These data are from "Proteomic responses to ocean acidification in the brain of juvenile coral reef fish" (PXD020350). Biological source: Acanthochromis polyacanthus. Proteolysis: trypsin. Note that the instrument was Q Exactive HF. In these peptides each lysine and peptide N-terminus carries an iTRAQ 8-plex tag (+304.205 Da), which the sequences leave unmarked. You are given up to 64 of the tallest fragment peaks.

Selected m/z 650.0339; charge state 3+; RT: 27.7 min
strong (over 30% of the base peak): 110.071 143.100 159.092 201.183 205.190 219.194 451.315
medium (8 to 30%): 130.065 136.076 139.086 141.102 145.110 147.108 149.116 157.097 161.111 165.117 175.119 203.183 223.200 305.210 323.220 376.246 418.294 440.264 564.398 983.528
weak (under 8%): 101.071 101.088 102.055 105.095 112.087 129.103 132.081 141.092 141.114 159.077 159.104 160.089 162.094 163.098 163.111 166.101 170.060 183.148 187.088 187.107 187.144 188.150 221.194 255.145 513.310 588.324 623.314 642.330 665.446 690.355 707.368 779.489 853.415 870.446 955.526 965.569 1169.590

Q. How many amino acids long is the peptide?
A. 10 amino acid residues.

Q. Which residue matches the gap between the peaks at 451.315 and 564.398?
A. A gap of 113.083 fits leucine or isoleucine (L/I), residue mass 113.084.

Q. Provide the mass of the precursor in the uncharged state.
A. By the relation M = (m/z − 1.00728) × 3, M is 1947.080 Da.

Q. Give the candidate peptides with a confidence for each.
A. MRDYIWNTLK (confidence 99%)

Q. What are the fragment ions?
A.
112.087: immonium R-NH3
136.076: immonium Y
159.092: immonium W
305.210: cleaved tag
451.315: y1+
564.398: y2+
642.330: b7++
665.446: y3+
690.355: b3-NH3+
707.368: b3+
779.489: y4+
853.415: b4-NH3+
870.446: b4+
955.526: a5+
965.569: y5+
983.528: b5+
1169.590: b6+

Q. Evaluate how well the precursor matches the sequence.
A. The computed m/z is 650.0360; the error is therefore -3.2 ppm.

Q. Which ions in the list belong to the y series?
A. y1, y2, y3, y4 and y5.